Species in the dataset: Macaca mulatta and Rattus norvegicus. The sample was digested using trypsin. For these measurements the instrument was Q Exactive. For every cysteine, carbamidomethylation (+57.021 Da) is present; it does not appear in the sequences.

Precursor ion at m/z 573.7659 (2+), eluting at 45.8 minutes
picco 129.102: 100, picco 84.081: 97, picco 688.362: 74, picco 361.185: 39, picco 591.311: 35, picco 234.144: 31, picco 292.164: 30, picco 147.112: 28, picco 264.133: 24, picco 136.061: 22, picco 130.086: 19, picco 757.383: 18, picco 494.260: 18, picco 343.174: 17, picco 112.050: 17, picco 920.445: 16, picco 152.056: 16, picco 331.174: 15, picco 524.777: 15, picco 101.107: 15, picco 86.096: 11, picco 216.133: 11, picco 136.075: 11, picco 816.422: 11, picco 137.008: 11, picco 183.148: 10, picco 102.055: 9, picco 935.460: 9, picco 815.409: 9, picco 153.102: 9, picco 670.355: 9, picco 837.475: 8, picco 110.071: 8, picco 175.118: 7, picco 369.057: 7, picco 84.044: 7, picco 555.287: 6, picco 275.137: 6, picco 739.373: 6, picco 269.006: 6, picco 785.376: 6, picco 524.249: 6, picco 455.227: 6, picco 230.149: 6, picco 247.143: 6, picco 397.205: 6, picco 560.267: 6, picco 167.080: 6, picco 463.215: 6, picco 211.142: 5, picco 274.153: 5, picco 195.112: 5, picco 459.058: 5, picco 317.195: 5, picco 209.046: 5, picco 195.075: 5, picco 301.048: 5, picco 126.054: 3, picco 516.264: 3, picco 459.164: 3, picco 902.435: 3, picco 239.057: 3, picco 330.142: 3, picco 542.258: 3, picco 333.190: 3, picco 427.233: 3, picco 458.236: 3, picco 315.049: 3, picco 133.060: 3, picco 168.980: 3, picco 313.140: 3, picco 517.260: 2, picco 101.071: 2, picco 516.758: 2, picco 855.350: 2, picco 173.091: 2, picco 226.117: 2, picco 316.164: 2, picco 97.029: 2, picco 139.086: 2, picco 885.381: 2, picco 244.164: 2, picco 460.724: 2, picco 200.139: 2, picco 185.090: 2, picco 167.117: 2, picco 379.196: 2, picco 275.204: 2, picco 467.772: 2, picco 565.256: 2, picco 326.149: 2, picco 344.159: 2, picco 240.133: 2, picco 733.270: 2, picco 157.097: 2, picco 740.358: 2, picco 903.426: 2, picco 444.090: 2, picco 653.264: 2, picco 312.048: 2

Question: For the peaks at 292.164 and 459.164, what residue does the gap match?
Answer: The residue mass of serine (S) with phosphorylation is 166.998, which matches the gap of 167.000.

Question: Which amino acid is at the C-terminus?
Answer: The residue is lysine (K).

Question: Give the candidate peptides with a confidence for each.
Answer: KYS(+79.97)PPPYSK (prob. 0.99)

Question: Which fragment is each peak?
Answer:
84.081 → immonium K-NH3
101.107 → a1
129.102 → y1-H2O
130.086 → y1-NH3
136.075 → immonium Y
147.112 → y1
167.117 → internal PP-CO
195.112 → internal PP
216.133 → y2-H2O
234.144 → y2
274.153 → b2-H2O
275.137 → b2-NH3
292.164 → b2
361.185 → b3-H3PO4
379.196 → y3-H2O
397.205 → y3
455.227 → internal PPPY
458.236 → b4-H3PO4
459.164 → b3
460.724 → y8-H3PO4 2+
494.260 → y4
524.777 → parent-H3PO4 2+
542.258 → internal PPPYS
555.287 → b5-H3PO4
591.311 → y5
653.264 → b5
670.355 → y6-H2O
688.362 → y6
757.383 → y7-H3PO4
815.409 → b7-H3PO4
902.435 → b8-H3PO4
920.445 → y8-H3PO4

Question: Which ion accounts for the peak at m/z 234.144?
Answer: At m/z 234.144: y2, corresponding to the last 2 residues (SK), charge 1+.

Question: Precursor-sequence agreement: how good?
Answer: Calc. m/z 573.7652, error +1.2 ppm.

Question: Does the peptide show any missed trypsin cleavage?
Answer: No cut occurred after K1, so the count is 1.